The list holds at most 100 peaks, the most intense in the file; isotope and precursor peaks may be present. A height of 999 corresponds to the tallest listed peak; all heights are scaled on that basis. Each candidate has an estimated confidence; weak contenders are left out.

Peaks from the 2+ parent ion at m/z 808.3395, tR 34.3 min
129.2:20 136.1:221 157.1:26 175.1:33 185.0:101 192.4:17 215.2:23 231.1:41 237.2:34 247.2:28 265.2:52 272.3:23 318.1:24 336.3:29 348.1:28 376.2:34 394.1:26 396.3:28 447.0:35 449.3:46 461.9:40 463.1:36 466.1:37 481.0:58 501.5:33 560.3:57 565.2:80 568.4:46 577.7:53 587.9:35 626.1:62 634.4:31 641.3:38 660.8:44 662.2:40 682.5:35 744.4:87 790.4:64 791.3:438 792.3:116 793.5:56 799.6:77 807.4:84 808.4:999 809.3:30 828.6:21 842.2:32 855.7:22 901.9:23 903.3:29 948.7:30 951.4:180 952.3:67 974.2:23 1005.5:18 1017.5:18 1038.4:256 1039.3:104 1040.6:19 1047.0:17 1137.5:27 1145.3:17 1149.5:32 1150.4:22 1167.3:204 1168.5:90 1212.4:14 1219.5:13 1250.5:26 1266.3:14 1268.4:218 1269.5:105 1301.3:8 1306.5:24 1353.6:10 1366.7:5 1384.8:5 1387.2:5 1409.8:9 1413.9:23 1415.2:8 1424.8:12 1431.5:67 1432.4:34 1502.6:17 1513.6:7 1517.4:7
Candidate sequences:
1. LAYTESC[Carbamidomethyl]PEC[Carbamidomethyl]TER 99%
Molecular formula: C65H102N18O26S2
Calculated mass: 1614.6654 Da
Explained intensity: 48%
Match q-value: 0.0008
Protein: Vitellogenin 7 precursor (vtg7, A3KMS4)
Residues: 198-210
Organism: Danio rerio
Stretches of unproven order: P8-E9, C10-E12
Peak identities: imm. Y 136.1, y1 175.1, b2 185.0, b3 348.1, y6^2+ 396.3, b4 449.3, b5-18 560.3, y4 565.2, y6 791.3, y6 isotope 792.3, p-18^2+ 799.6, y7 951.4, y7 isotope 952.3, y8 1038.4, y8 isotope 1039.3, y9-18 1149.5, y9 1167.3, y9 isotope 1168.5, y10-18 1250.5, y10 1268.4, y10 isotope 1269.5, y11 1431.5, y11 isotope 1432.4, y12 1502.6

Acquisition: The analysed material came from Danio rerio. The study characterises extracellular vesicles (exosomes) in zebrafish using CD63-pHluorin as a marker. EVs from cultured zebrafish fibroblasts were profiled first. Then EVs from dissociated 3 dpf embryos expressing CD63-pHluorin in the yolk syncytial layer were enriched by GFP-trap and compared with a background pull-down from non-expressing control embryos. Embryos dissociated with collagenase I; exosomes isolated from supernatant by ultracentrifugation; GFP-trap enrichment; nanoLC C18 100 min gradient on Orbitrap Fusion, HCD with ion trap MS2. The sample: material: extracellular vesicles. Digestion of the proteins employed trypsin. Fragmentation by HCD; spectra measured on LTQ Orbitrap. MS2 resolution: low (0.5 m/z tolerance).